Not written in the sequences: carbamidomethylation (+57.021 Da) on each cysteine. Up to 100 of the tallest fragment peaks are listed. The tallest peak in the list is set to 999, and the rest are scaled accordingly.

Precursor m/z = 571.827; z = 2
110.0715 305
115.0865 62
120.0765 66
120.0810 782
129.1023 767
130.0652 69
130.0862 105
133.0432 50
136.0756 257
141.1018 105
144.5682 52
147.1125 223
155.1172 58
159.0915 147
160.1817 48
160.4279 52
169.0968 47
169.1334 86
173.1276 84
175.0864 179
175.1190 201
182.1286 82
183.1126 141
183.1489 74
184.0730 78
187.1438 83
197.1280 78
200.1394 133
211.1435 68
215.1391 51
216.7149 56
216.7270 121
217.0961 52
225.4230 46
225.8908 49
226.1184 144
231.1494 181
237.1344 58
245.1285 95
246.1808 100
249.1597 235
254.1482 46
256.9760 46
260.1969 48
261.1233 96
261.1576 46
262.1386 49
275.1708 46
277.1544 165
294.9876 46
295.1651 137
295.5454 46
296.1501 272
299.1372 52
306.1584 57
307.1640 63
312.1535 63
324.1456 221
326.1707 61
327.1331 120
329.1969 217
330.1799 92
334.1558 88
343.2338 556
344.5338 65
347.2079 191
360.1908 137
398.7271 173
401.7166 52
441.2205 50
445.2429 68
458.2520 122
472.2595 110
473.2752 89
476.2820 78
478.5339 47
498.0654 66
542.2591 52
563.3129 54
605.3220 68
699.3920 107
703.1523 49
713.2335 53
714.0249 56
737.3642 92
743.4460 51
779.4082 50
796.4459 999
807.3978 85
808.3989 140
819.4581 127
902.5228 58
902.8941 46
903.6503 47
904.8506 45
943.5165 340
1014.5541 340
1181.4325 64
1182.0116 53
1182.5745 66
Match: KAFPQLPWR [99%]
PTMs: none
Formula: C56H83N15O11
Calculated monoisotopic mass: 1141.6396 Da
Matched intensity: 34%
Bonds covered: 6 of 8
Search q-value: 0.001
Stretches of unproven order: Q5-L6, P7-W8
Fragment matches: immonium F = 120.0810; immonium W = 159.0915; y1 = 175.1190; b2-18 = 182.1286; b2-17 = 183.1126; b2 = 200.1394; b3-18 = 329.1969; b3-17 = 330.1799; b3 = 347.2079; y6^2 = 398.7271; y3-17 = 441.2205; y3 = 458.2520; y7^2 = 472.2595; precursor-17^2 = 563.3129; y5 = 699.3920; y6 = 796.4459; y7 = 943.5165; y8 = 1014.5541

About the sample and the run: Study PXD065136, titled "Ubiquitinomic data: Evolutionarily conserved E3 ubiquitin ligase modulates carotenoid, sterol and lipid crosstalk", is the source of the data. Taxon: Phaffia rhodozyma. Sample conditions: strain: CBS 6938; genotype: wild type; material: cells; time: 12 h culture; extract: K-ε-GG ubiquitin remnant peptide enrichment. Cleavage enzyme: trypsin. Mass spectrometer Q Exactive HF-X, fragmentation HCD.